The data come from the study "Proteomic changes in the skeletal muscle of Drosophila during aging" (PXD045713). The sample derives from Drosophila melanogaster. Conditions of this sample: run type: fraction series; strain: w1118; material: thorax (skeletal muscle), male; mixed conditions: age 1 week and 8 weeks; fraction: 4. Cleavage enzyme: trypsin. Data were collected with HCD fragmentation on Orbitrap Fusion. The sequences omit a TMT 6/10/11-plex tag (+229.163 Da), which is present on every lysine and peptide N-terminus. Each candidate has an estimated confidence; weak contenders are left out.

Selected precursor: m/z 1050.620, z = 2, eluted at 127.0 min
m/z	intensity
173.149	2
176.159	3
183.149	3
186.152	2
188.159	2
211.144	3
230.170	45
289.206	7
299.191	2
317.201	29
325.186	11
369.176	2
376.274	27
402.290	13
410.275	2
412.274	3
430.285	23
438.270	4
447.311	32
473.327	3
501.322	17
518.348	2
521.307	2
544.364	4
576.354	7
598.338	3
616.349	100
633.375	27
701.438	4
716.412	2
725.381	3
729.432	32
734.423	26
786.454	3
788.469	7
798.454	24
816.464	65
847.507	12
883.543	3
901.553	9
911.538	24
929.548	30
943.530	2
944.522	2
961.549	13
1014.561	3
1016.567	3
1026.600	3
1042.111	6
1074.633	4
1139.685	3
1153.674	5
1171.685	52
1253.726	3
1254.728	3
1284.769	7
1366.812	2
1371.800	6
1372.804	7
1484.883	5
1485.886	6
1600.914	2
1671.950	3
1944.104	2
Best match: SIADLSLPLNLTGEAK [99%]
Elemental formula: C88[13C]8H164N20[15N]2O29 | Calculated mass: 2099.2244 Da | Cleavages seen: 15 of 15 | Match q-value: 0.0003 | Order not shown by the fragments: none
Labelled peaks: b4 (616.349); b6 (816.464); y9 (1171.685); intact tag (230.170); b5 (729.432); y2 (447.311); b7 (929.548); b1 (317.201); y4 (633.375); y1 (376.274); y5 (734.423); b6-H2O (798.454); b7-H2O (911.538); b2 (430.285); b3 (501.322); y7 (961.549); a2 (402.290); y6 (847.507); int(PLN) (325.186); a7 (901.553); y11 isotope (1372.804); a6 (788.469); y3 (576.354); a1 (289.206); y10 (1284.769); y12 isotope (1485.886); y11 (1371.800); prec-NH3²⁺ (1042.111); y12 (1484.883); y9-H2O (1153.674); int(LPLN) (438.270); a5 (701.438); y8 (1074.633); int(LP) (211.144); a3 (473.327); b10 isotope (1254.728); b9 (1139.685); int(LP-CO) (183.149); b2-H2O (412.274); b10 (1253.726); b8 (1026.600); b4-H2O (598.338); y5-H2O (716.412); y7-NH3 (944.522); y7-H2O (943.530); b11 (1366.812)